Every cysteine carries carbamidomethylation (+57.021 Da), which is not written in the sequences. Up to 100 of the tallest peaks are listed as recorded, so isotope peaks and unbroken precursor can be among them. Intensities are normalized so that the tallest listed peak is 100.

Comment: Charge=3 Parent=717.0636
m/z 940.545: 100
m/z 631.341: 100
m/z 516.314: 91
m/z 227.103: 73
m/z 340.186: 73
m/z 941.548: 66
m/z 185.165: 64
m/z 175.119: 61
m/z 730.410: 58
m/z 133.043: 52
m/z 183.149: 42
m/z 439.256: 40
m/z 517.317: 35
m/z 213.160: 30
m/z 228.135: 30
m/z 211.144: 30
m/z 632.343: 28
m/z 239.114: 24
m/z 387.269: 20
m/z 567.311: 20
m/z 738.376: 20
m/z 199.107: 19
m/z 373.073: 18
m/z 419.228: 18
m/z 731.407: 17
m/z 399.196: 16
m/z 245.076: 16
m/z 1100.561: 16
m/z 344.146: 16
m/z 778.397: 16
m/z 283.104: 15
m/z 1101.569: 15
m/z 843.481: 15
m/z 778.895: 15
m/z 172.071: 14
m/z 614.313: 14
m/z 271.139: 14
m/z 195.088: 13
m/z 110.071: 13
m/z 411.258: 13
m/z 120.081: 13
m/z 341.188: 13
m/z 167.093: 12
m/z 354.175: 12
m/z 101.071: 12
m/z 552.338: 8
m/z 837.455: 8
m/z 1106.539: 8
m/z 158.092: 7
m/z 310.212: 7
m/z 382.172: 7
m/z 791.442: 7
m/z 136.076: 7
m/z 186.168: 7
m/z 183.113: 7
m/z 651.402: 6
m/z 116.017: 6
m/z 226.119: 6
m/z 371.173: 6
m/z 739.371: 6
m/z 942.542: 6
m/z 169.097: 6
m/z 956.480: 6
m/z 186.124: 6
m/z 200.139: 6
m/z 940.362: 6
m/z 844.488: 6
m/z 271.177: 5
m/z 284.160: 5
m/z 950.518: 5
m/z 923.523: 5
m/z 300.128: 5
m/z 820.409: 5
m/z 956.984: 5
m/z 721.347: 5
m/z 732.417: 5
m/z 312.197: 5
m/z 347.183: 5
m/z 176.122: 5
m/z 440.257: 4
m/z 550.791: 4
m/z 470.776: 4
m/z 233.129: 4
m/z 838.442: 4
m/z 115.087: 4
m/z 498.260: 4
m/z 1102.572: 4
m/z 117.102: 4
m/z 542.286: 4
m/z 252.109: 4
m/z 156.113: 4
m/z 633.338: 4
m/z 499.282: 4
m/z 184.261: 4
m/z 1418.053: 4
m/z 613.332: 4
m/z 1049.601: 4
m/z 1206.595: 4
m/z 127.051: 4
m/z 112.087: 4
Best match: VLPELVQGNVCPLVN[Deamidated]EVLR (99%)
PTMs: deamidation on N15
Chemical formula: C95H161N25O29S
Calculated monoisotopic mass: 2148.1613 Da
Share of listed intensity explained: 75%
Bond coverage: 12 of 18
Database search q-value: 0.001
Source protein: BPI fold-containing family A member 1 (BPIFA1, Q9NP55)
Protein positions: 214-232
Stretches of unproven order: V1-L2, Q7-V10, P12-L13, V17-L18
Interpreted peaks:
101.071 → imm(Q)
112.087 → imm(R-17)
133.043 → imm(C(cam))
158.092 → y1-17
172.071 → GN internal
175.119 → y1
176.122 → y1 M+1
183.149 → LP-28 internal
185.165 → a2
186.168 → a2 M+1
199.107 → PE-28 internal
200.139 → VQ-28 internal
211.144 → LP internal
213.160 → b2
227.103 → PE internal
228.135 → VQ internal
245.076 → N[Deamidated]E internal
271.139 → GNV internal
271.177 → y2-17
300.128 → QGN internal
310.212 → b3
340.186 → LPE internal
341.188 → LPE internal M+1
344.146 → VN[Deamidated]E internal
371.173 → CPL internal
387.269 → y3
399.196 → VQGN internal
411.258 → a4
439.256 → b4
440.257 → b4 M+1
470.776 → y8^2+
499.282 → y4-17
516.314 → y4
517.317 → y4 M+1
550.791 → y9^2+
552.338 → b5
567.311 → PELVQ internal
613.332 → y5-18
614.313 → y5-17
631.341 → y5
632.343 → y5 M+1
651.402 → b6
730.410 → y6
731.407 → y6 M+1
923.523 → y8-17
940.545 → y8
941.548 → y8 M+1
1049.601 → b10

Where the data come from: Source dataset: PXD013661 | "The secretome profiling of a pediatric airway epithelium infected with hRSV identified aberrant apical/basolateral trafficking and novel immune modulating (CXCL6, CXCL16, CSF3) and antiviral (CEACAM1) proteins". The origin of the sample is Homo sapiens. The digestion used trypsin. The instrument in this experiment was Q Exactive; ions were fragmented by HCD.